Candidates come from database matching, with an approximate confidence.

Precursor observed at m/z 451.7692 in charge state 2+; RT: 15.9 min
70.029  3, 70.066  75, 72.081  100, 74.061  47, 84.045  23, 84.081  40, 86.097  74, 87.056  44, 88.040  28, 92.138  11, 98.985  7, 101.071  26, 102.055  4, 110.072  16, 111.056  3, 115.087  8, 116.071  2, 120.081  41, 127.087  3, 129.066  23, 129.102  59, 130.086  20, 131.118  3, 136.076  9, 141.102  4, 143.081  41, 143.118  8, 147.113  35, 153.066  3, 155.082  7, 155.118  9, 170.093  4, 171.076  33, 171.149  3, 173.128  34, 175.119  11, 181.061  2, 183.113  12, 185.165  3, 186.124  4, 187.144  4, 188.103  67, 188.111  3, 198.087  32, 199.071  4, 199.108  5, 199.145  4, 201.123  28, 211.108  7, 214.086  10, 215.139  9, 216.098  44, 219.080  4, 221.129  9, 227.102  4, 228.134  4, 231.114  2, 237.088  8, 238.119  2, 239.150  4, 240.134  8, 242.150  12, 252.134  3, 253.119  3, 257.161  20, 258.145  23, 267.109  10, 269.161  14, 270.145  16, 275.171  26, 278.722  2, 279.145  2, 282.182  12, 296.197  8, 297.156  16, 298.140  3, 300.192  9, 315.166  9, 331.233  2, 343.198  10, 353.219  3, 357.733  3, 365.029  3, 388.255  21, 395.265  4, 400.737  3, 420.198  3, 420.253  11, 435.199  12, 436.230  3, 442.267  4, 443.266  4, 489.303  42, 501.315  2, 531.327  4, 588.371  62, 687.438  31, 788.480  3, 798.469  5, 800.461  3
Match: NTVVTLQK
ID confidence: high
Close rivals: n/a
Modifications: none | Precursor mass error: +0.6 ppm | Intensity explained: 64% | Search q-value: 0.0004 | From protein: 3-methyl-2-oxobutanoate hydroxymethyltransferase (panB, C7GCJ1) | Location: 5-12 | Precursor neutral mass: 901.524 Da | Residues whose order the peaks leave open: none
Identified fragments:
72.081 → imm(V)
74.061 → imm(T)
84.045 → imm(Q-17)
84.081 → imm(K-17)
86.097 → imm(L/I)
87.056 → a1
101.071 → imm(Q)
129.102 → y1-18
130.086 → y1-17
147.113 → y1
171.149 → int. VV-28
173.128 → int. TV-28
183.113 → int. TV-18
187.144 → int. TL-28
188.103 → a2
198.087 → b2-18
199.071 → b2-17
199.145 → int. VV
201.123 → int. TV
215.139 → int. TL
216.098 → b2
242.150 → int. LQ
257.161 → y2-18
258.145 → y2-17
275.171 → y2
282.182 → int. TVV-18
297.156 → b3-18
298.140 → b3-17
300.192 → int. TVV
315.166 → b3
343.198 → int. TLQ
388.255 → y3
442.267 → int. VTLQ
489.303 → y4
588.371 → y5
687.438 → y6
788.480 → y7

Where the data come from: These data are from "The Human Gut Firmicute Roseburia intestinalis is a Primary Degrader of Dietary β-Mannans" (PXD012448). The sample comes from Roseburia intestinalis L1-82. Conditions of this sample: strain: L1-82; genome: PRJNA30005; medium: YCFA with 0.5% acetylated galactoglucomannan; time: mid-exponential phase. The peptides come from proteins digested with trypsin. Spectra were acquired by HCD fragmentation; the instrument was Q Exactive.